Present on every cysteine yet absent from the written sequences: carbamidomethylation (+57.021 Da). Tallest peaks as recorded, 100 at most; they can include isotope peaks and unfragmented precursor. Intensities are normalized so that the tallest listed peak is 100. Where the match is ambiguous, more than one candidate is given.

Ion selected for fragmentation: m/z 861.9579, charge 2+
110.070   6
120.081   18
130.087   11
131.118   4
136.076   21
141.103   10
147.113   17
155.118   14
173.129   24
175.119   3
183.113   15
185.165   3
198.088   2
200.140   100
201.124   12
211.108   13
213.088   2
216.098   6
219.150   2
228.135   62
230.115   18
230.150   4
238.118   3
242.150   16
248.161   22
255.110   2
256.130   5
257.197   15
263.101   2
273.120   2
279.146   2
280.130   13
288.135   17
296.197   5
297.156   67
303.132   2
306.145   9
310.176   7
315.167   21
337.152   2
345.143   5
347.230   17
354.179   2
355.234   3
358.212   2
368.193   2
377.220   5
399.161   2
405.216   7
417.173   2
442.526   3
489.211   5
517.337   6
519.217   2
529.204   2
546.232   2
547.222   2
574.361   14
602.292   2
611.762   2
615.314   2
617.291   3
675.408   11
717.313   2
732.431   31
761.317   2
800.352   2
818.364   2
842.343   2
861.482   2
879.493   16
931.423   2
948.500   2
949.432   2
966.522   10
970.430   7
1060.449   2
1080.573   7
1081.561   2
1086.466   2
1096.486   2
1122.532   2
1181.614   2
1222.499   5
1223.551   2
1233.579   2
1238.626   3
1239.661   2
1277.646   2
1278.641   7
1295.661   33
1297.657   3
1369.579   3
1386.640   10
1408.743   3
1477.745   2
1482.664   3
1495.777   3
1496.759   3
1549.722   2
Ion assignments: 147.113 [y1+ +K], 248.161 [y2+ +T], 347.230 [y3+ +V], 517.337 [y5+ +GI], 574.361 [y6+ +G], 675.408 [y7+ +T], 732.431 [y8+ +G], 879.493 [y9+ +F], 966.522 [y10+ +S], 1080.573 [y11+ +N], 1181.614 [y12+ +T], 1238.626 [y13+ +G], 1295.661 [y14+ +G], 1408.743 [y15+ +I], 1495.777 [y16+ +S], 228.135 [b2+ +NI], 315.167 [b3+ +S], 130.087 [y1-NH3+], 230.150 [y2-H2O+], 1277.646 [y14-H2O+], 1278.641 [y14-NH3+], 211.108 [b2-NH3+], 297.156 [b3-H2O+], 200.140 [a2+], 173.129 [IS-CO internal], 183.113 [IS-H2O internal], 198.088 [TN-H2O internal], 201.124 [IS internal], 216.098 [TN internal], 255.110 [GTN-H2O internal], 273.120 [GTN internal], 288.135 [FGT-H2O internal], 303.132 [TNS internal], 306.145 [FGT internal], 120.081 [immonium F]
Peptide candidates:
1. NISIGGTNSFGTGGIVTK [0.99]
Molecular formula: C74H123N21O26; Monoisotopic mass: 1721.8948 Da; Precursor mass error: +3.7 ppm; Source protein: Glutamate 5-kinase (proB, A0AAE6M7B3); Measured neutral mass: 1721.901 Da

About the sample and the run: Sample conditions: material: cell pellet. Proteins were digested with trypsin. Mass spectrometer used: Q Exactive.